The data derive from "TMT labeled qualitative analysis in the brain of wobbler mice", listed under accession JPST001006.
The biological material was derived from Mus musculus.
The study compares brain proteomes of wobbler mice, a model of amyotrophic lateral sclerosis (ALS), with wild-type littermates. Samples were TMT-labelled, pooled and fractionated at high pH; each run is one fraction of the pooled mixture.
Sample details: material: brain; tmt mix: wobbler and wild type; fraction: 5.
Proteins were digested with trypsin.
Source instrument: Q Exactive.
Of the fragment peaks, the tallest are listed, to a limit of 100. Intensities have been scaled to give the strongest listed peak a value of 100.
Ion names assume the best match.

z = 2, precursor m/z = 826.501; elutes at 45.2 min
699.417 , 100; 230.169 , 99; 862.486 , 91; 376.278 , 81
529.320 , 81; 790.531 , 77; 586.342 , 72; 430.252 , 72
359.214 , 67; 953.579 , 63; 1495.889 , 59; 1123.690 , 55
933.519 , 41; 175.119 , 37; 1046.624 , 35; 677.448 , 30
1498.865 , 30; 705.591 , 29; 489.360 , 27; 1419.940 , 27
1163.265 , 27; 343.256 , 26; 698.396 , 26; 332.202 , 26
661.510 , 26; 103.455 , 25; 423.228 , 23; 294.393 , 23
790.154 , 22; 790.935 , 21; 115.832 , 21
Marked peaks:
376.278  y1 +K(+229.16)
489.360  y2 +L
677.448  y4 +ST
790.531  y5 +I
953.579  y6 +Y
1123.690  y8 +GI
359.214  b1 +(+229.16)-E
430.252  b2 +A
529.320  b3 +V
586.342  b4 +G
699.417  b5 +I
862.486  b6 +Y
230.169  intact tag
Top hit: (+229.16)-EAVGIYISTLK(+229.16)
Assignment confidence: confident, 99%
Modified residues: a TMT 6/10/11-plex tag on the N-terminus and a TMT 6/10/11-plex tag on K11 | Elemental formula: C71[13C]8H132N14[15N]2O21 | Calculated monoisotopic mass: 1650.9962 Da | Intensity explained: 64% | Bonds covered: 9 of 10 | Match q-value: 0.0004 | Neutral mass: 1650.987 Da | Order not fixed by the main ion series: S8-T9